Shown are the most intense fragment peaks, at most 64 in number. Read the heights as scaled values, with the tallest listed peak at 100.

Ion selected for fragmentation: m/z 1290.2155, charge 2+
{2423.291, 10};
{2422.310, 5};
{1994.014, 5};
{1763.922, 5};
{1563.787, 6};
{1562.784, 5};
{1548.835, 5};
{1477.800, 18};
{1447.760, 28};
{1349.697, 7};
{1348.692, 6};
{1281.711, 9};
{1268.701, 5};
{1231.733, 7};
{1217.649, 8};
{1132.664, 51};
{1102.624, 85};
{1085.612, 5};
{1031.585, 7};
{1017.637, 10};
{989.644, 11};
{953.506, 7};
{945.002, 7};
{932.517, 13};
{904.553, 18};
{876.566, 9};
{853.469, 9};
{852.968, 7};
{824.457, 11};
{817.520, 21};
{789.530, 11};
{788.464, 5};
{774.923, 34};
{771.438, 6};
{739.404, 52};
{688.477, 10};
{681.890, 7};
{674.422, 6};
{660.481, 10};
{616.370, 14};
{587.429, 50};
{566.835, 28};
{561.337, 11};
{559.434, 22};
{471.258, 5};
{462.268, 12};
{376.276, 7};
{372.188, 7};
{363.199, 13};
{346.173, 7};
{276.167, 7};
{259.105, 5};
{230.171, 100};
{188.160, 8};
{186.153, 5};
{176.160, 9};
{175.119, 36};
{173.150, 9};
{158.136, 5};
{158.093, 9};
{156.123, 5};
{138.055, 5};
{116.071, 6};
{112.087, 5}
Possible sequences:
1. [TMT6plex]-K[TMT6plex]TESIDVMDAVGSNIVVSTR	0.99
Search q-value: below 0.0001; From protein: NADH-ubiquinone oxidoreductase 75 kDa subunit, mitochondrial (Ndufs1, Q91VD9); Organism: Mus musculus; Observed mass: 2578.416 Da; Residues whose order the peaks leave open: none
What each peak is:
- 175.119: y1
- 276.167: y2
- 363.199: y3
- 462.268: y4
- 561.337: y5
- 674.422: y6
- 788.464: y7
- 932.517: y9
- 1031.585: y10
- 1102.624: y11
- 1217.649: y12
- 1348.692: y13
- 1447.760: y14
- 1562.784: y15
- 587.429: b1
- 688.477: b2
- 817.520: b3
- 904.553: b4
- 1017.637: b5
- 1132.664: b6
- 1231.733: b7
- 1477.800: b9
- 1548.835: b10
- 774.923: b10++
- 824.457: b11++
- 852.968: b12++
- 953.506: b14++
- 158.093: y1-NH3
- 346.173: y3-NH3
- 771.438: y7-NH3
- 559.434: a1
- 660.481: a2
- 789.530: a3
- 989.644: a5
- 259.105: internal GSN
- 372.188: internal GSNI
- 112.087: Imm-R-NH3
- 230.171: cleaved tag
- 853.469: b12++ 13C
- 1349.697: y13 13C
- 1563.787: y15 13C

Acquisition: Sample species: Mus musculus. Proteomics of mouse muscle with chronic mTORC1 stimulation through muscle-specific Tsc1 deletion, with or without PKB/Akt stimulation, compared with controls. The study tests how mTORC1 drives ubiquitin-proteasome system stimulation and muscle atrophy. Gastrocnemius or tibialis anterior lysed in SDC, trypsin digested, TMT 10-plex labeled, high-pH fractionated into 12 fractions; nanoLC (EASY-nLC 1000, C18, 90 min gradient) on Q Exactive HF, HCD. The sample: material: skeletal muscle. Enzyme used for proteolysis: trypsin. These spectra were measured on Q Exactive HF.